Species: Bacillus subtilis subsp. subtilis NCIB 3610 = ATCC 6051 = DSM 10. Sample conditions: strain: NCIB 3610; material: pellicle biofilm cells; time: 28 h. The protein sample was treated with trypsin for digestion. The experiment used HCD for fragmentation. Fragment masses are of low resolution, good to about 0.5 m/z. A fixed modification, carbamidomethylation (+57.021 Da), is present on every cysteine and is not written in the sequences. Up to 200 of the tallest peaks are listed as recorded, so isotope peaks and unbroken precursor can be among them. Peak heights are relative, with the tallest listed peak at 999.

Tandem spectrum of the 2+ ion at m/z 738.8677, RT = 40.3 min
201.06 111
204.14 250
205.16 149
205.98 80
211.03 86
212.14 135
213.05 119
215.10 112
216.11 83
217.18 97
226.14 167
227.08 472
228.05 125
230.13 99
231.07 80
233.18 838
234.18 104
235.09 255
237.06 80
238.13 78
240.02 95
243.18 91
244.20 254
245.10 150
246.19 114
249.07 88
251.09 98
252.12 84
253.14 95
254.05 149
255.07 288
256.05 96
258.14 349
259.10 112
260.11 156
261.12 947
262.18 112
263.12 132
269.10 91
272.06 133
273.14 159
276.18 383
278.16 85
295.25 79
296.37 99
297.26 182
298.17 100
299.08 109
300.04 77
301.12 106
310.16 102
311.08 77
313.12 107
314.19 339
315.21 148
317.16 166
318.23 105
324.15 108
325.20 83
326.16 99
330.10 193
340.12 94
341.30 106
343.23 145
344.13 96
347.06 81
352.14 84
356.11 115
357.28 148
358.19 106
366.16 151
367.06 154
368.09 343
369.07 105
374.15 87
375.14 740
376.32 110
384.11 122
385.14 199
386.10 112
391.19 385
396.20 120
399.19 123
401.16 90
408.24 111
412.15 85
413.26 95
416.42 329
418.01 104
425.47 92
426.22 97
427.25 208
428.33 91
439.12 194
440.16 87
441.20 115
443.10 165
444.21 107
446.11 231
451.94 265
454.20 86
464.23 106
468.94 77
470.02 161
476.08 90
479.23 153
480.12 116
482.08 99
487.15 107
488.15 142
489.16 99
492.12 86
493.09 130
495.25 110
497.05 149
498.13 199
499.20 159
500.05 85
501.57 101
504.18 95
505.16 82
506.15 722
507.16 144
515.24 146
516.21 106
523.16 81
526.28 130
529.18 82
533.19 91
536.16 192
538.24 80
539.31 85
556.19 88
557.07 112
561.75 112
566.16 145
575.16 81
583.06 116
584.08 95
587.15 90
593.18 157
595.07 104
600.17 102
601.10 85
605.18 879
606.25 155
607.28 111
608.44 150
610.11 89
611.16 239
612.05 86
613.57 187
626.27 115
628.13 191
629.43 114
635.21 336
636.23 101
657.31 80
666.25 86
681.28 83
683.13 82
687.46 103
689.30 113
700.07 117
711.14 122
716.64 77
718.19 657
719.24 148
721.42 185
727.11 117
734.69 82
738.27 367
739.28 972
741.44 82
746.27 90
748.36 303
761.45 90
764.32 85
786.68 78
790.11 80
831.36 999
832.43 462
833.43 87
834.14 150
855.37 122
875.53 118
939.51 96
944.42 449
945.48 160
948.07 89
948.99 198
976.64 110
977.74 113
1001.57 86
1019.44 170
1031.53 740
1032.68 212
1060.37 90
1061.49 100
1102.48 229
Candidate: MENASILIVDDEK - 0.99
Modifications: none; Molecular formula: C62H105N15O24S; Precursor error: +2.1 ppm; Explained intensity: 31%; Cleavages seen: 10 of 12; Order not fixed by the main ion series: M1-E2, E12-K13
Assigned peaks:
233.18	a2
261.12	b2
276.18	y2
347.06	a3
375.14	b3
376.32	b3 iso1
391.19	y3
416.42	y7++
446.11	b4
506.15	y4
507.16	y4 iso1
515.24	b5-H2O
533.19	b5
605.18	y5
606.25	y5 iso1
718.19	y6
719.24	y6 iso1
831.36	y7
832.43	y7 iso1
944.42	y8
945.48	y8 iso1
1031.53	y9
1032.68	y9 iso1
1102.48	y10